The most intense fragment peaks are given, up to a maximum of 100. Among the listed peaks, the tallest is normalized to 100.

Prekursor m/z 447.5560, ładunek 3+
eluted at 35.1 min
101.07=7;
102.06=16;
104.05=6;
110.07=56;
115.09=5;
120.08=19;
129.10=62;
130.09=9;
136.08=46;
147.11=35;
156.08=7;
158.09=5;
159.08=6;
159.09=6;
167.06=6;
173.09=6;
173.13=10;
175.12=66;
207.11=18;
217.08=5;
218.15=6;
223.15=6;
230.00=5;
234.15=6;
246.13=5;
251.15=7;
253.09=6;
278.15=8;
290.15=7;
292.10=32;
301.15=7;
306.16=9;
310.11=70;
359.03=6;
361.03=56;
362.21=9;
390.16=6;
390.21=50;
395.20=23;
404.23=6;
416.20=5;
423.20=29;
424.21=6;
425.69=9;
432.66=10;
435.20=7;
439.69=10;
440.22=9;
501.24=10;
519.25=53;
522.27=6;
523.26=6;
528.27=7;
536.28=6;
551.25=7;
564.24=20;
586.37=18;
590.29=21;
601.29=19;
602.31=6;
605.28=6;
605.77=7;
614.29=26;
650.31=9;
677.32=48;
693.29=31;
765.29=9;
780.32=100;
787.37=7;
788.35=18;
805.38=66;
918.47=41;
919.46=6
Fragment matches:
* 175.12 = y1
* 390.21 = y3
* 519.25 = y4
* 590.29 = y5
* 677.32 = y6
* 805.38 = y7
* 918.47 = y8
* 528.27 = y9++
* 614.29 = y11++
* 423.20 = b4
* 536.28 = b5
* 158.09 = y1-NH3
* 501.24 = y4-H2O
* 787.37 = y7-H2O
* 788.35 = y7-NH3
* 605.28 = y11-H2O++
* 605.77 = y11-NH3++
* 395.20 = a4
* 310.11 = int. GDH
* 101.07 = Imm-Q
* 102.06 = Imm-E
* 110.07 = Imm-H
Sequence: IGDHLQSAESQR, probability 0.99
Modified residues: none; Precursor mass error: -1.4 ppm; Bonds covered: 9 of 11; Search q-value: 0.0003; Precursor neutral mass: 1339.646 Da; Order taken from the database: G2-D3, S10-Q11

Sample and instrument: The proteins had been digested by trypsin. MS used: Q Exactive.